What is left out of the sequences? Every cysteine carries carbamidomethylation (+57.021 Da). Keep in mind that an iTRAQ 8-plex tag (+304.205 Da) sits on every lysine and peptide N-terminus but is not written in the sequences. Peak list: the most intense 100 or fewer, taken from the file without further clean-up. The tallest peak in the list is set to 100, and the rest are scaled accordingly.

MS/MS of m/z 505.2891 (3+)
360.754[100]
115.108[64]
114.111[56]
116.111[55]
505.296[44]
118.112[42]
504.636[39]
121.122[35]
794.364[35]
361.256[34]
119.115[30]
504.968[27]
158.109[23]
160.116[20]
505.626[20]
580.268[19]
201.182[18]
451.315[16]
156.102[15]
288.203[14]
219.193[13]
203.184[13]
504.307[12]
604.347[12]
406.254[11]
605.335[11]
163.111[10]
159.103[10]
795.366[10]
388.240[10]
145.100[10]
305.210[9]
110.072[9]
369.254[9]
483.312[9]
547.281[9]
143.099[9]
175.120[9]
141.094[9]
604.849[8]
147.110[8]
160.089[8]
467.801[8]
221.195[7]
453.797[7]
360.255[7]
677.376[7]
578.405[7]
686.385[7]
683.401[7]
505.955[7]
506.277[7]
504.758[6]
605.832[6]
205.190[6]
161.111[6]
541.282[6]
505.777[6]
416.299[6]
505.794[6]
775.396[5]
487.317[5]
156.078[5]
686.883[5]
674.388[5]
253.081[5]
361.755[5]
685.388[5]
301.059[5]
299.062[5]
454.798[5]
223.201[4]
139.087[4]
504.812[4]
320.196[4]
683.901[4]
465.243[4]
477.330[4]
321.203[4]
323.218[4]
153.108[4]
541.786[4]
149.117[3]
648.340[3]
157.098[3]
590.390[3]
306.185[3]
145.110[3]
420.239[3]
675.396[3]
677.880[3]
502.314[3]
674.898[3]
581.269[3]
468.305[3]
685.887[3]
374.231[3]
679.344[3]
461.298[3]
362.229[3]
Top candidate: CDVDIRK
Probability correct: 0.95
Other candidates: none in contention
Precursor mass error: -5.9 ppm | Intensity explained: 45% | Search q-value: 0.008
Fragment annotation:
| m/z | ion |
|---|---|
| 114.111 | tag reporter |
| 115.108 | tag reporter |
| 116.111 | tag reporter |
| 118.112 | tag reporter |
| 119.115 | tag reporter |
| 121.122 | tag reporter |
| 305.210 | intact tag |
| 360.754 | y3++ |
| 361.256 | y3++ isotope |
| 361.755 | y3++ 2nd isotope |
| 451.315 | y1 |
| 465.243 | b1 |
| 467.801 | y5++ |
| 468.305 | y5++ isotope |
| 580.268 | b2 |
| 581.269 | b2 isotope |
| 590.390 | y2-NH3 |
| 679.344 | b3 |
| 794.364 | b4 |
| 795.366 | b4 isotope |

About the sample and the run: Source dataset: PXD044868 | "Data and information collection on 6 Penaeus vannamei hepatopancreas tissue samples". The biological source of the sample is Penaeus vannamei. Experimental condition: material: hepatopancreas; treatment: white spot syndrome virus infection; time: 12 h post infection. Protein digestion was performed with trypsin. Spectrometer: Q Exactive HF.